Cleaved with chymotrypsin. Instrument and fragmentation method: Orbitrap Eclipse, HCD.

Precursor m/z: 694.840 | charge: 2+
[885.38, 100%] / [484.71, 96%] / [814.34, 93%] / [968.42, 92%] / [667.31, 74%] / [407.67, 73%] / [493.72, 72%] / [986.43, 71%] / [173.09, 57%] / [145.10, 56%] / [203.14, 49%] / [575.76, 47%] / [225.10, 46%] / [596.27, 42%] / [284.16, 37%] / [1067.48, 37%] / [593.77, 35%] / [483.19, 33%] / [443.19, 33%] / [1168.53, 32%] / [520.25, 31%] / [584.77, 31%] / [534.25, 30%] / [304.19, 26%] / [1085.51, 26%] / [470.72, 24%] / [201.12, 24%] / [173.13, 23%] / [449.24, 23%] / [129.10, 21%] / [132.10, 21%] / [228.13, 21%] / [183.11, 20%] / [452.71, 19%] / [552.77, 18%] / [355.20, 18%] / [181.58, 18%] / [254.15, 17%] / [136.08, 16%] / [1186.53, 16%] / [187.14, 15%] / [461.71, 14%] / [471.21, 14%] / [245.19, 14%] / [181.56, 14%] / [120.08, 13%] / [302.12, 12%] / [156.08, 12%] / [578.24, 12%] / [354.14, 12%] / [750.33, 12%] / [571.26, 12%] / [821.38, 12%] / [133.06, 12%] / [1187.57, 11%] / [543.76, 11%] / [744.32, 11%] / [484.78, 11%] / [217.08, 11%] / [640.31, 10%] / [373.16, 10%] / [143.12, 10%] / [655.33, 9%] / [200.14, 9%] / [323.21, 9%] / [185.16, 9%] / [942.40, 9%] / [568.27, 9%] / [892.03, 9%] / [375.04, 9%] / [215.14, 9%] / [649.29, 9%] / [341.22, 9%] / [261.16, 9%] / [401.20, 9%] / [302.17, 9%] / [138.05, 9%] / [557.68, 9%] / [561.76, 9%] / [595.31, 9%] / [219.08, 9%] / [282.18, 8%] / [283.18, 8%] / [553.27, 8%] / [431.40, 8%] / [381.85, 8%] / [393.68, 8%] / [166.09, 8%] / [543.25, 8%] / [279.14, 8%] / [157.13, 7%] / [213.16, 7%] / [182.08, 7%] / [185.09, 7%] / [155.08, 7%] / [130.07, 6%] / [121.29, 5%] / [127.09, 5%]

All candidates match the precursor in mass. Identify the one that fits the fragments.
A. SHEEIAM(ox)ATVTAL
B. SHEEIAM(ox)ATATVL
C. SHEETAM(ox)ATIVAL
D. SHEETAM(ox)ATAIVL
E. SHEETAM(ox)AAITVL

It is A, SHEEIAM(ox)ATVTAL.

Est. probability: 99%
Peak assignments:
885.38	b8
484.71	b9-H2O²⁺
814.34	b7
968.42	b9-H2O
667.31	b6
407.67	b7²⁺
493.72	b9²⁺
986.43	b9
173.09	int AT
145.10	int AT-CO
203.14	y2
225.10	b2
596.27	b5
284.16	int TVT-H2O
1067.48	b10-H2O
593.77	b11²⁺
483.19	b4
443.19	b8²⁺
1168.53	b11-H2O
584.77	b11-H2O²⁺
534.25	b10-H2O²⁺
304.19	y3
1085.51	b10
201.12	int TV
173.13	int TV-CO
132.10	y1
183.11	int TV-H2O
1186.53	b11
354.14	b3
821.38	b8-CH4SO
568.27	a5
649.29	b6-H2O
302.17	int TVT
219.08	int AM(ox)
543.25	b10²⁺
155.08	int AT-H2O